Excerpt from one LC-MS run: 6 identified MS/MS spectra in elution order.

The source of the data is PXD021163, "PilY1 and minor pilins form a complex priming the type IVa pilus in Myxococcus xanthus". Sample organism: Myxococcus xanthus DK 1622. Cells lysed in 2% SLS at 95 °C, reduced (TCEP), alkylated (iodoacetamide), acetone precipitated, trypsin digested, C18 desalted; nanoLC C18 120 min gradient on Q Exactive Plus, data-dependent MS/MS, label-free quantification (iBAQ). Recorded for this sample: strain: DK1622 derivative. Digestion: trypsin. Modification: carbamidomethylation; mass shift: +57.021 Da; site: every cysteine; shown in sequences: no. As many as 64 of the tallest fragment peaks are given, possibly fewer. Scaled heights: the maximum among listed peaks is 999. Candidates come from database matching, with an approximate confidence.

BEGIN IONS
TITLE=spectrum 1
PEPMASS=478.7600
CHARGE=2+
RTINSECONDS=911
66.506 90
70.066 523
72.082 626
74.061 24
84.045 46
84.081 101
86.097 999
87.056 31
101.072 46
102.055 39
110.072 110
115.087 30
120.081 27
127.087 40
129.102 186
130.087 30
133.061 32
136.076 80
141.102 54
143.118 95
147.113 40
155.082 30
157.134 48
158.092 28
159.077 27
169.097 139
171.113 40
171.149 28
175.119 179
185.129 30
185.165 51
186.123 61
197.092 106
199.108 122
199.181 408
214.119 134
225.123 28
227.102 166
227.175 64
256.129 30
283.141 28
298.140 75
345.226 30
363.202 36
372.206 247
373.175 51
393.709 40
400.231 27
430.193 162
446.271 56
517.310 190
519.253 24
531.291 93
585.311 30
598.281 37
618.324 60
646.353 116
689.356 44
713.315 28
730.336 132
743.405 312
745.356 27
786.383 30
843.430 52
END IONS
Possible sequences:
- VNPEATAVR [99%]
Explained peaks:
| m/z | ion |
|---|---|
| 70.066 | immonium P |
| 72.082 | immonium V |
| 74.061 | immonium T |
| 84.045 | immonium E-H2O |
| 87.056 | immonium N |
| 102.055 | immonium E |
| 158.092 | y1-NH3 |
| 175.119 | y1 |
| 186.123 | a2 |
| 197.092 | b2-NH3 |
| 214.119 | b2 |
| 298.140 | internal PEA |
| 345.226 | y3 |
| 363.202 | y7-H2O^2+ |
| 372.206 | y7^2+ |
| 373.175 | internal EATA |
| 446.271 | y4 |
| 517.310 | y5 |
| 646.353 | y6 |
| 743.405 | y7 |

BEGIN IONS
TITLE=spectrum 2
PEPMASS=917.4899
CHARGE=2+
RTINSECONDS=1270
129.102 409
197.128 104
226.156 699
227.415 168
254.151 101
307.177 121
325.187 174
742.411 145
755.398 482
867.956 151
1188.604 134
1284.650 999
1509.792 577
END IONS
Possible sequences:
- VPQPKPAESGTPAAEQVK [90%]
Explained peaks:
| m/z | ion |
|---|---|
| 129.102 | y1-H2O |
| 197.128 | b2 |
| 226.156 | internal PK |
| 307.177 | b3-H2O |
| 325.187 | b3 |
| 742.411 | y7 |
| 755.398 | y15^2+ |
| 867.956 | y17^2+ |
| 1284.650 | y13 |
| 1509.792 | y15 |

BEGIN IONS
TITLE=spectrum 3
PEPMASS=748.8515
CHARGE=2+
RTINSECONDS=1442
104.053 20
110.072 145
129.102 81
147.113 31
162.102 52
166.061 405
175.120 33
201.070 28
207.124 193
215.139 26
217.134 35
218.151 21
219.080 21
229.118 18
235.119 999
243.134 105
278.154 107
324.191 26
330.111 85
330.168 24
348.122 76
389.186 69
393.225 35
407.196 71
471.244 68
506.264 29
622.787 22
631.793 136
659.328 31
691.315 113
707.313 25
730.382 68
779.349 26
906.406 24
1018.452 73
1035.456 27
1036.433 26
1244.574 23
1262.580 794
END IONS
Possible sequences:
- PHPFTEEHEAFR [90%]
Explained peaks:
| m/z | ion |
|---|---|
| 110.072 | immonium H |
| 175.120 | y1 |
| 207.124 | a2 |
| 235.119 | b2 |
| 393.225 | y3 |
| 622.787 | y10-H2O^2+ |
| 631.793 | y10^2+ |
| 659.328 | y5 |
| 691.315 | b6-H2O |
| 1018.452 | y8 |
| 1244.574 | y10-H2O |
| 1262.580 | y10 |

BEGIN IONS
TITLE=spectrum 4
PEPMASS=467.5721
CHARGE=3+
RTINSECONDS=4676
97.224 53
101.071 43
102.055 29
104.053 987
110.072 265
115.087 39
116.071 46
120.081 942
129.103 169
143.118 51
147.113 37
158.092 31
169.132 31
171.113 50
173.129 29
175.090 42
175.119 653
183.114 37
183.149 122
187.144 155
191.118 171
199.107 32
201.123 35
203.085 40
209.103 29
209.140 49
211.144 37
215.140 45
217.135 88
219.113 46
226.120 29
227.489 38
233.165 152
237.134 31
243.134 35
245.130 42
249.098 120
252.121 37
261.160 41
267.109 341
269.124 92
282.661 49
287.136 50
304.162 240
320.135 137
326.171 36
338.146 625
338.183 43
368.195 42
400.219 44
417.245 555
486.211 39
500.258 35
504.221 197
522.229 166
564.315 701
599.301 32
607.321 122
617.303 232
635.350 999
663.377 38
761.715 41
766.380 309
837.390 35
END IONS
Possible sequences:
- EHAPSLMAFLER [99%]
Explained peaks:
| m/z | ion |
|---|---|
| 102.055 | a1 |
| 104.053 | immonium M |
| 110.072 | immonium H |
| 120.081 | immonium F |
| 158.092 | y1-NH3 |
| 173.129 | internal SL-CO |
| 175.090 | internal MA-CO |
| 175.119 | y1 |
| 183.114 | internal SL-H2O |
| 191.118 | internal AF-CO |
| 201.123 | internal SL |
| 203.085 | internal MA |
| 209.103 | internal HA |
| 215.140 | internal LE-CO |
| 217.135 | internal LM-CO |
| 219.113 | internal AF |
| 233.165 | internal FL-CO |
| 243.134 | internal LE |
| 245.130 | internal LM |
| 249.098 | b2-H2O |
| 261.160 | internal FL |
| 267.109 | b2 |
| 282.661 | y4^2+ |
| 287.136 | y2-NH3 |
| 304.162 | y2 |
| 320.135 | b3-H2O |
| 338.146 | b3 |
| 400.219 | y3-NH3 |
| 417.245 | y3 |
| 504.221 | b5-H2O |
| 522.229 | b5 |
| 564.315 | y4 |
| 617.303 | b6-H2O |
| 635.350 | y5 |
| 837.390 | b8 |

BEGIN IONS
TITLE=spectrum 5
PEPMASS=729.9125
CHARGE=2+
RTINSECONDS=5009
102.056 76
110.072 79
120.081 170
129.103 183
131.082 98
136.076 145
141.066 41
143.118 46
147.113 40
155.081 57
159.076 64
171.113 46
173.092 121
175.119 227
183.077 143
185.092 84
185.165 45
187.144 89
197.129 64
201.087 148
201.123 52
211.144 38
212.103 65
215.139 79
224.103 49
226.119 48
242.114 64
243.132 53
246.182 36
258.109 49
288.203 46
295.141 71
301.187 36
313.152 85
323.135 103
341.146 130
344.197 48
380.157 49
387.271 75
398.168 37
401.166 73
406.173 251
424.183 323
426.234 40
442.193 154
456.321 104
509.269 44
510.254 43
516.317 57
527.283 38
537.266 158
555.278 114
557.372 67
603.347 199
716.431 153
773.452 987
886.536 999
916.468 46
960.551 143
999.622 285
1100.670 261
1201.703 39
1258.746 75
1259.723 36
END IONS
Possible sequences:
- EAGTTILGLSEVIR [99%]
Explained peaks:
| m/z | ion |
|---|---|
| 102.056 | a1 |
| 131.082 | internal GT-CO |
| 141.066 | internal GT-H2O |
| 143.118 | internal LG-CO |
| 159.076 | internal GT |
| 171.113 | internal LG |
| 173.092 | a2 |
| 175.119 | y1 |
| 183.077 | b2-H2O |
| 187.144 | internal TI-CO |
| 197.129 | internal TI-H2O |
| 201.087 | b2 |
| 201.123 | internal LS |
| 215.139 | internal TI |
| 258.109 | b3 |
| 288.203 | y2 |
| 341.146 | b4-H2O |
| 387.271 | y3 |
| 442.193 | b5-H2O |
| 516.317 | y4 |
| 555.278 | b6-H2O |
| 603.347 | y5 |
| 716.431 | y6 |
| 773.452 | y7 |
| 886.536 | y8 |
| 999.622 | y9 |
| 1100.670 | y10 |
| 1258.746 | y12 |

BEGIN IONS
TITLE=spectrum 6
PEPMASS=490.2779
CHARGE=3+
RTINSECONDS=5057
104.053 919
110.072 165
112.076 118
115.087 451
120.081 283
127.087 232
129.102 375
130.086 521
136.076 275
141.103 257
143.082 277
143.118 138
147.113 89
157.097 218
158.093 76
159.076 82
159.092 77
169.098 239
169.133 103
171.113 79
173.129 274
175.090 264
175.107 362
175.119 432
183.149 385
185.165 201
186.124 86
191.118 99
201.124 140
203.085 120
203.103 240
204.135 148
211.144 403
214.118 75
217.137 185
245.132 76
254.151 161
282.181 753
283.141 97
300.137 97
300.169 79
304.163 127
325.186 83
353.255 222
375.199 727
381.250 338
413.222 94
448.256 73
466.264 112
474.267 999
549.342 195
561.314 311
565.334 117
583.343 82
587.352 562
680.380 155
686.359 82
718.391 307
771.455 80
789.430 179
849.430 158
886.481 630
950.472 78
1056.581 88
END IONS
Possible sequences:
- TTPLAVPAMLVAER [99%]
Explained peaks:
| m/z | ion |
|---|---|
| 104.053 | immonium M |
| 158.093 | y1-NH3 |
| 175.107 | a2 |
| 175.119 | y1 |
| 203.103 | b2 |
| 282.181 | internal PLA |
| 300.137 | internal PAM |
| 304.163 | y2 |
| 375.199 | y3 |
| 381.250 | internal PLAV |
| 413.222 | internal PAML |
| 466.264 | b5-H2O |
| 474.267 | y4 |
| 549.342 | internal PLAVPA |
| 565.334 | b6-H2O |
| 583.343 | b6 |
| 587.352 | y5 |
| 718.391 | y6 |
| 789.430 | y7 |
| 886.481 | y8 |
| 1056.581 | y10 |